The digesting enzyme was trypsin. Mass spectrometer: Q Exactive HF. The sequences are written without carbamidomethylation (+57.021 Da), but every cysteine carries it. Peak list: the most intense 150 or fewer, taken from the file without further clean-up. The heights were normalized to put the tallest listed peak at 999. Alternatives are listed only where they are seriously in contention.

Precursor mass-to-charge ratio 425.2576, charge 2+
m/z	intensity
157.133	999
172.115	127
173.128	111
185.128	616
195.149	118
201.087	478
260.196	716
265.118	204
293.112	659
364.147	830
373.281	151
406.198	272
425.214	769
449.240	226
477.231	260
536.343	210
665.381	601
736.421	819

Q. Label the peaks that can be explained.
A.
157.13	a2
364.15	AEY internal
736.42	y6
260.20	y2
293.11	EY internal
185.13	b2
665.38	y5
201.09	AE internal
406.20	EYI internal
477.23	b4
449.24	a4
536.34	y4
265.12	EY-28 internal
373.28	y3

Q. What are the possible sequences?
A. LAEYILK
Confidence: high
Next best: none close

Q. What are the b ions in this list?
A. b2 and b4.

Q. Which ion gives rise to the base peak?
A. That peak, m/z 157.133, is a2: the first 2 residues (LA), charge 1+, minus CO.